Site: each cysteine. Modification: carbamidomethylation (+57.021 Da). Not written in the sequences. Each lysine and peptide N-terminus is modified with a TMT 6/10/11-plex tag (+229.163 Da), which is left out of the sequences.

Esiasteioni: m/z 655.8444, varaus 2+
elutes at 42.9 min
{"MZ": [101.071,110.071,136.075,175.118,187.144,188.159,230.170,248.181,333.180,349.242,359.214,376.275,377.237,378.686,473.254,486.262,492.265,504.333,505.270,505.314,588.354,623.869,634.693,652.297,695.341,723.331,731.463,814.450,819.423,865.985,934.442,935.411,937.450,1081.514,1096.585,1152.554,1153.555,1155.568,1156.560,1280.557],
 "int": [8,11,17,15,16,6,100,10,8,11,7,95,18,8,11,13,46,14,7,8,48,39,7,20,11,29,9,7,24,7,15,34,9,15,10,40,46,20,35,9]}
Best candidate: FDCAPDK, 99%
Mods: only the fixed ones
Chemical formula: C52[13C]8H93N11[15N]2O17S
Error: +0.0 ppm
Matched intensity: 52%
Bonds covered: 5 of 6
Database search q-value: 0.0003
Taxon: Felis catus
Neutral mass: 1309.674 Da
Order taken from the database: P5-D6
Peak annotations:
  230.170 cleaved tag
  376.275 y1
  588.354 y3
  492.265 b2
  935.411 b6
  723.331 b4
  819.423 y5
  652.297 b3
  377.237 b1
  934.442 y6
  349.242 a1
  695.341 a4

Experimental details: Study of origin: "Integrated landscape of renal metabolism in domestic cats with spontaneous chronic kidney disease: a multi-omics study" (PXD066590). The sample is from Felis catus. Sample details: material: kidney cortex. Proteolytic enzyme: trypsin. Recorded on Orbitrap Fusion Lumos.